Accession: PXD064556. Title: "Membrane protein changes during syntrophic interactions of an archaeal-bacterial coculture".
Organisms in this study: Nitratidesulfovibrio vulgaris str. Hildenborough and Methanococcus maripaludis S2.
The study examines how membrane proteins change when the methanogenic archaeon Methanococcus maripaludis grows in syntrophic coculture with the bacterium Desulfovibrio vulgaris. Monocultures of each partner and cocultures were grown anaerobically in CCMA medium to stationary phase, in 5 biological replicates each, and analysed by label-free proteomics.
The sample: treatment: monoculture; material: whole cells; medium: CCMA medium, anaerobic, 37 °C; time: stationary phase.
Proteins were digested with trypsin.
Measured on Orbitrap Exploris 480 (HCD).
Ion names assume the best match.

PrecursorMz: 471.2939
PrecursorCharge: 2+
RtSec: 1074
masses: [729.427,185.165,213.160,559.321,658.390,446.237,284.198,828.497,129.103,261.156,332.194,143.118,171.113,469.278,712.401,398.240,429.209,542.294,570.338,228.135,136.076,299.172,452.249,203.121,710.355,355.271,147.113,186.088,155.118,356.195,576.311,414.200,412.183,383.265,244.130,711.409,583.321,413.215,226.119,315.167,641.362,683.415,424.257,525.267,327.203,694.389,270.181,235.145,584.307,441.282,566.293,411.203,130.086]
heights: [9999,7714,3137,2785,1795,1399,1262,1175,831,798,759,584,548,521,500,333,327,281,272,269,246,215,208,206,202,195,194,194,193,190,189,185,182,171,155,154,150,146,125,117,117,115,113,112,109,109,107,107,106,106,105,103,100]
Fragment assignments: 147.113 = y1 +K, 261.156 = y2 +N, 332.194 = y3 +A, 446.237 = y4 +N, 559.321 = y5 +L, 658.390 = y6 +V, 729.427 = y7 +A, 828.497 = y8 +V, 213.160 = b2 +LV, 284.198 = b3 +A, 383.265 = b4 +V, 129.103 = y1-H2O, 130.086 = y1-NH3, 244.130 = y2-NH3, 315.167 = y3-NH3, 429.209 = y4-NH3, 542.294 = y5-NH3, 641.362 = y6-NH3, 712.401 = y7-NH3, 185.165 = a2, 355.271 = a4, 143.118 = int VA-CO, 171.113 = int VA, 186.088 = int NA, 228.135 = int LN, 270.181 = int VAV, 299.172 = int LNA, 327.203 = int VLN, 398.240 = int AVLN, 413.215 = int LNAN
Possible peptides:
  LVAVLNANK (confidence 0.99)
Elemental formula: C42H76N12O12; Monoisotopic mass: 940.5706 Da; Bonds covered: 8 of 8; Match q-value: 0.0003; Source protein: Small ribosomal subunit protein eS24 (rps24e, P61193); Protein positions: 39-47